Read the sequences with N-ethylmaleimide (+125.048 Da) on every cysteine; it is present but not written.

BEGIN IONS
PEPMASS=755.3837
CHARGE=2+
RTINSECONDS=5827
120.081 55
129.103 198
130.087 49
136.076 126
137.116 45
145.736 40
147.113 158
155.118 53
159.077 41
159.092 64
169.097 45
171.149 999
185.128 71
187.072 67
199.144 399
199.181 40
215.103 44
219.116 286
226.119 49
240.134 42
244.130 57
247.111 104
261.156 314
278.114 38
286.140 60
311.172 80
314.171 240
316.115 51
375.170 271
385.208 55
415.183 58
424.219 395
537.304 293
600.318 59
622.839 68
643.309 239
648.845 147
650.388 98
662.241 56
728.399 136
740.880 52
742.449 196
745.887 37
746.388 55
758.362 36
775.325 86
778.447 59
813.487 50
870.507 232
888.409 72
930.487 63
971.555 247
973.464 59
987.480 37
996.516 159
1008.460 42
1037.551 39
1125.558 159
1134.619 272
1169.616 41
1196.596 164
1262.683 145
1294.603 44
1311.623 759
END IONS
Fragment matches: 147.113 y1 +K, 261.156 y2 +N, 424.219 y3 +Y, 537.304 y4 +L, 650.388 y5 +I, 778.447 y6 +Q, 996.516 y7 +W[+31.9898], 1125.558 y8 +E, 1196.596 y9 +A, 1311.623 y10 +D, 199.144 b2 +VV, 314.171 b3 +D, 385.208 b4 +A, 973.464 b8, 129.103 y1-H2O, 130.087 y1-NH3, 244.130 y2-NH3, 1294.603 y10-NH3, 171.149 a2, 159.077 int DA-CO, 187.072 int DA, 215.103 int VD, 278.114 int YN, 286.140 int VDA, 316.115 int DAE, 415.183 int VDAE, 136.076 immonium Y, 159.092 immonium W
What it could be:
  VVDAEW[+31.9898]QILYNK	90%
PTMs: dioxidation on W6 | Calculated monoisotopic mass: 1508.7511 Da | Matched intensity: 59% | Species: Drosophila melanogaster | Neutral mass: 1508.753 Da | Residues whose order the peaks leave open: none

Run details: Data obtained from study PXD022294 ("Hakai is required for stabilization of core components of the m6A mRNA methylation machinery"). Biological source: Drosophila melanogaster. enzyme=trypsin. Setup: Q Exactive Plus, HCD.